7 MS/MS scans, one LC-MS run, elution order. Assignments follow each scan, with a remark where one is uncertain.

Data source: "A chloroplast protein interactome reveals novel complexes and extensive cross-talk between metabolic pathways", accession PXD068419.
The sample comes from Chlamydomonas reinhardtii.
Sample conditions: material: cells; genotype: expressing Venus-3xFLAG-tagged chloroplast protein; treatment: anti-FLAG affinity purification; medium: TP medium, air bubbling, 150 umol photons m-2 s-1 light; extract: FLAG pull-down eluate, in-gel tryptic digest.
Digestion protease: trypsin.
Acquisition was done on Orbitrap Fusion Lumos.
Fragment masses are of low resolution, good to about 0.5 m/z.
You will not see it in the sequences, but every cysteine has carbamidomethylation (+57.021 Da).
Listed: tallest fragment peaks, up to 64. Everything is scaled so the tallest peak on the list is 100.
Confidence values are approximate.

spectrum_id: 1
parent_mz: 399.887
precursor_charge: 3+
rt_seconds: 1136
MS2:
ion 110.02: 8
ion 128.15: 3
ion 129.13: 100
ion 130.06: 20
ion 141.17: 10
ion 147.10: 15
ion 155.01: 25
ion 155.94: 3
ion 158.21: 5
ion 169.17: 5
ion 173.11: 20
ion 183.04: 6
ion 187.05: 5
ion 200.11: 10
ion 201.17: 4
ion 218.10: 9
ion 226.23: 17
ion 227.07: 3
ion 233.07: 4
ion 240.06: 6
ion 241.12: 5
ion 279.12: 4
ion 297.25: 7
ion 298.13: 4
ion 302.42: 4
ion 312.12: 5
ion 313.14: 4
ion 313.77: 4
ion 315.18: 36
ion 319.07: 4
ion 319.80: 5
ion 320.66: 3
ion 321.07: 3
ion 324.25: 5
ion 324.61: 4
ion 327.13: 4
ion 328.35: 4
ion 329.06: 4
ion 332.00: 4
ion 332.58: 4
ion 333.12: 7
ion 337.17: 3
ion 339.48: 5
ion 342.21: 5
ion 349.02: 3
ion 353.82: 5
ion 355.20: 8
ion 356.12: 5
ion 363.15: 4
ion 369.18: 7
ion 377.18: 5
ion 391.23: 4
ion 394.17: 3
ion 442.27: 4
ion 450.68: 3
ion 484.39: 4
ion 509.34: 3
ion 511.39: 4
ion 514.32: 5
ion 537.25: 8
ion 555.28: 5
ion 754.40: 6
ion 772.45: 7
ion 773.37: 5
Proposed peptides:
* EAPKEEAKPAK - 99%
Bond coverage: 6 of 10
Organism: Chlamydomonas reinhardtii
Precursor neutral mass: 1196.639 Da
Peaks accounted for: 129.13 y1-H2O, 147.10 y1, 173.11 a2, 183.04 b2-H2O, 200.11 y2-H2O, 218.10 y2, 315.18 y3, 514.32 y5, 555.28 b5, 772.45 y7, 773.37 y7 isotope

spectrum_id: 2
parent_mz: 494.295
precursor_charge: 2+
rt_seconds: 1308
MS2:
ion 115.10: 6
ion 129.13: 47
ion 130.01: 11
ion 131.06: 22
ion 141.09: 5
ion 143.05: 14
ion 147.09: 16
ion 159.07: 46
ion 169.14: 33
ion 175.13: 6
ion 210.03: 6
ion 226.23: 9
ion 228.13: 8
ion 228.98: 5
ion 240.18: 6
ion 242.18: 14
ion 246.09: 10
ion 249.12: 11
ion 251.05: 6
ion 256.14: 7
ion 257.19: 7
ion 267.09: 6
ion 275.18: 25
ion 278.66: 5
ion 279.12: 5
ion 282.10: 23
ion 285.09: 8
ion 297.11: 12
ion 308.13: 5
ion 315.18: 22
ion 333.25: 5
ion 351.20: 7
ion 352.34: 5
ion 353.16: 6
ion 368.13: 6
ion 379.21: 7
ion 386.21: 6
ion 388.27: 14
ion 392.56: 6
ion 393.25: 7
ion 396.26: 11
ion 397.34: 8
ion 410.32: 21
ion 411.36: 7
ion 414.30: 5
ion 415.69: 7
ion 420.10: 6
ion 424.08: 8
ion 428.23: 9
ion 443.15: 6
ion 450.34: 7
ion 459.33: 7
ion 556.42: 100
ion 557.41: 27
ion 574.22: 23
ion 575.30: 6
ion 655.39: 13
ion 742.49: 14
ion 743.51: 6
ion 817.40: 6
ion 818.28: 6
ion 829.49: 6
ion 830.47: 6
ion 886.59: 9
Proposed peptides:
* TGSSVPAIKK - 99%
Bond coverage: 9 of 9
Organism: Chlamydomonas reinhardtii
Precursor neutral mass: 986.575 Da
Peaks accounted for: 129.13 y1-H2O, 131.06 a2, 141.09 b2-H2O, 147.09 y1, 159.07 b2, 228.13 b3-H2O, 246.09 b3, 257.19 y2-H2O, 275.18 y2, 278.66 y5++, 315.18 b4-H2O, 333.25 b4, 388.27 y3, 459.33 y4, 556.42 y5, 557.41 y5 isotope, 655.39 y6, 742.49 y7, 743.51 y7 isotope, 829.49 y8, 886.59 y9

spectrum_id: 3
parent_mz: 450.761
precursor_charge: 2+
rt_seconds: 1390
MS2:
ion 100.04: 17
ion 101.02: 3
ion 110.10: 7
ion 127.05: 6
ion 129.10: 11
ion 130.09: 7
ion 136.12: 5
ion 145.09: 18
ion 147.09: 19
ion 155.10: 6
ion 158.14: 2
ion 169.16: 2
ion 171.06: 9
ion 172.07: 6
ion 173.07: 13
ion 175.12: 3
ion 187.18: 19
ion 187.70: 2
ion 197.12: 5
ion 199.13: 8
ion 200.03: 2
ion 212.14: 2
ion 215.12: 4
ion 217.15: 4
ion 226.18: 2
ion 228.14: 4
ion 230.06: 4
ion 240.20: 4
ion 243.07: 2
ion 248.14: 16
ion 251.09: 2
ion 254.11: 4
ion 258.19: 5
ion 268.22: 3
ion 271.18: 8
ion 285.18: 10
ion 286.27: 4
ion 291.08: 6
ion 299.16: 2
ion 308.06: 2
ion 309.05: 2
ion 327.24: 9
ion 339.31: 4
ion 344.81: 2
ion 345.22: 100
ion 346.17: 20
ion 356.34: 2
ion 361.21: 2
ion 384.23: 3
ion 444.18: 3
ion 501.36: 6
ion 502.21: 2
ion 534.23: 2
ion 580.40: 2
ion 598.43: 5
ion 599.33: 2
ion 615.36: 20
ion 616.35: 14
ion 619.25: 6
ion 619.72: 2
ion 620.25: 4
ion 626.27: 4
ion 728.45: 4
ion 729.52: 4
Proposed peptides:
* ATINGVPTK - 99%
Bond coverage: 7 of 8
Precursor neutral mass: 899.507 Da
Peaks accounted for: 129.10 y1-H2O, 145.09 a2, 147.09 y1, 155.10 b2-H2O, 173.07 b2, 248.14 y2, 258.19 a3, 268.22 b3-H2O, 327.24 y3-H2O, 345.22 y3, 444.18 y4, 501.36 y5, 502.21 y5 isotope, 615.36 y6, 728.45 y7

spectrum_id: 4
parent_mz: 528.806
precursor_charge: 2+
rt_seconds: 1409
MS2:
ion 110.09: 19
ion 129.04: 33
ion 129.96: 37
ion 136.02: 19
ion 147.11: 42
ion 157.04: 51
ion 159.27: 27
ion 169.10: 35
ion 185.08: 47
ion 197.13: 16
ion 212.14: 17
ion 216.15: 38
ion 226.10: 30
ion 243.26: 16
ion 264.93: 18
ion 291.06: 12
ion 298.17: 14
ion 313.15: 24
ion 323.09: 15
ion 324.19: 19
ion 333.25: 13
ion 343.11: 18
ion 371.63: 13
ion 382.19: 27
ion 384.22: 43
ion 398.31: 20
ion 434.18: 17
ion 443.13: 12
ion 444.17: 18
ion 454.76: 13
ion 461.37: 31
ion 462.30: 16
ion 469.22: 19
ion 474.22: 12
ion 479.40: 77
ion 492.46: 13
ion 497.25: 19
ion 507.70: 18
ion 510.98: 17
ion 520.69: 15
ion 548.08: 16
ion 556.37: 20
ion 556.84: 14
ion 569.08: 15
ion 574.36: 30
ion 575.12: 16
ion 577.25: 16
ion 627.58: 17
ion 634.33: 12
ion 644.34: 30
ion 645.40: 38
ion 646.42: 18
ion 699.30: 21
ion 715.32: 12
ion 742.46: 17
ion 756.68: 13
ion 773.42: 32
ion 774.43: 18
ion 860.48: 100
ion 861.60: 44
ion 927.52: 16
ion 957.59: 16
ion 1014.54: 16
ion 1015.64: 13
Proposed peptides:
* VPSQAIQSVK - 99%
Bond coverage: 8 of 9
Organism: Chlamydomonas reinhardtii
Precursor neutral mass: 1055.597 Da
Peaks accounted for: 129.04 y1-H2O, 147.11 y1, 169.10 a2, 197.13 b2, 333.25 y3, 384.22 a4, 461.37 y4, 479.40 y9++, 556.37 y5-H2O, 574.36 y5, 645.40 y6, 646.42 y6 isotope, 773.42 y7, 774.43 y7 isotope, 860.48 y8, 861.60 y8 isotope, 957.59 y9

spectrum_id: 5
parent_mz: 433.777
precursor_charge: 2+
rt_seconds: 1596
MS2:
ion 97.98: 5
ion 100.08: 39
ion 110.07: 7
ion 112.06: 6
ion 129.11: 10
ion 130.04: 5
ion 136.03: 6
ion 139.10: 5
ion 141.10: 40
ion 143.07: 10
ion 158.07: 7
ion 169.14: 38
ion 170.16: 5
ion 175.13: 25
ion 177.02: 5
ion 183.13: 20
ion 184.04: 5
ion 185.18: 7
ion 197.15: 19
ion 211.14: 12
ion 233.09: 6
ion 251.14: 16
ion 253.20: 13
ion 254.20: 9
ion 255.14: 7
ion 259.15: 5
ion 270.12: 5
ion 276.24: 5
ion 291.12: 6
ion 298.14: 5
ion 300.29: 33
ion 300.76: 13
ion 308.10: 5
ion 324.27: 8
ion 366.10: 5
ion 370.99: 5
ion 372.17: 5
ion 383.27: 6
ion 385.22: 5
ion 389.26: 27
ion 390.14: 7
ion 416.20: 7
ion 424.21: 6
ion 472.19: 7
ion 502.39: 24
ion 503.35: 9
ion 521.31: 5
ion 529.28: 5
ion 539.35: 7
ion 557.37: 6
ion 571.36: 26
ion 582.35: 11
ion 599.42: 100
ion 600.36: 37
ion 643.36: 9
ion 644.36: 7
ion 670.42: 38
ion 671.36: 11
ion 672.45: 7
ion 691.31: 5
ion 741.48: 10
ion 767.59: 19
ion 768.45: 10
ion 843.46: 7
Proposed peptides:
* VPAPLLTR - 99%
Bond coverage: 7 of 7
Organism: Chlamydomonas reinhardtii
Precursor neutral mass: 865.539 Da
Peaks accounted for: 158.07 y1-NH3, 169.14 a2, 175.13 y1, 197.15 b2, 259.15 y2-NH3, 276.24 y2, 300.29 y5++, 389.26 y3, 390.14 y3 isotope, 502.39 y4, 503.35 y4 isotope, 582.35 y5-NH3, 599.42 y5, 600.36 y5 isotope, 670.42 y6, 671.36 y6 isotope, 767.59 y7, 768.45 y7 isotope

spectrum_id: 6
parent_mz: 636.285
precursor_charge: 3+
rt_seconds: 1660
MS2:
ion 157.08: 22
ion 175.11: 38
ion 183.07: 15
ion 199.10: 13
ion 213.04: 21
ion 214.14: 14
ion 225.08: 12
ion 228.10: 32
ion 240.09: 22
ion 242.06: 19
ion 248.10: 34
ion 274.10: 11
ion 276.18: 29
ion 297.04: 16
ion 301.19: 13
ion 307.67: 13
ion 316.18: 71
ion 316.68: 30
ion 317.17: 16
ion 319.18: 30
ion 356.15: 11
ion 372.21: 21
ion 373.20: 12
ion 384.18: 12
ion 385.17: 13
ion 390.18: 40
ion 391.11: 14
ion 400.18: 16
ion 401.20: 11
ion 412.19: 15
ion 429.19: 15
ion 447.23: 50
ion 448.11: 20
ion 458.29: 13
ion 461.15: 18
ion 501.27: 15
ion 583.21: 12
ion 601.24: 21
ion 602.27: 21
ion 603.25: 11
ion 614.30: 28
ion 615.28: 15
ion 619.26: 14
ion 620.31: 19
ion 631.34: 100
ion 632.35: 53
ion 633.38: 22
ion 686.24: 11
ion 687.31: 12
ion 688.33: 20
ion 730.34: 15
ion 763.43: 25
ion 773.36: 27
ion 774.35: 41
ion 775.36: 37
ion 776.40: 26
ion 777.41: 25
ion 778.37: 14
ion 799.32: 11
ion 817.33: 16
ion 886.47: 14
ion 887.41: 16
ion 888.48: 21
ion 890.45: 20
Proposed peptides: no peptide assigned
Precursor neutral mass: 1905.833 Da

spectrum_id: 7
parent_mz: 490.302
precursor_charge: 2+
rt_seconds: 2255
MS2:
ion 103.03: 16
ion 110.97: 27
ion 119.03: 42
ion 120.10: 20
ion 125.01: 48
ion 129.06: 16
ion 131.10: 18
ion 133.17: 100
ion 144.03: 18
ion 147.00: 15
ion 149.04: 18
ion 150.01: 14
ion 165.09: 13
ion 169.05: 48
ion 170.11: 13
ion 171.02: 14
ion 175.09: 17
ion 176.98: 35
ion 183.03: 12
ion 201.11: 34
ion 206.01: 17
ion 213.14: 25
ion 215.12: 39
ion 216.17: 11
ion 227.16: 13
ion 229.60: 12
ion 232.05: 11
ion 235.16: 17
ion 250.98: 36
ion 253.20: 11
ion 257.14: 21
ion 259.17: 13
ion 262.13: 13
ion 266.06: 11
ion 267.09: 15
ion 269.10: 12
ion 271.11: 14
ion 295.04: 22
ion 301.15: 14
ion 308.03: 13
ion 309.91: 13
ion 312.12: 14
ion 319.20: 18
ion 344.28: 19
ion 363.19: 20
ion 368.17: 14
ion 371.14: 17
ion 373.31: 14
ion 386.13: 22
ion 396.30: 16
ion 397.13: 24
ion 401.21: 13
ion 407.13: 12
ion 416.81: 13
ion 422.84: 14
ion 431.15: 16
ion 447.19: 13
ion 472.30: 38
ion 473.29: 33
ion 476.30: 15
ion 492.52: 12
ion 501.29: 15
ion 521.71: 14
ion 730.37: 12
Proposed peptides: unassigned
Precursor neutral mass: 978.589 Da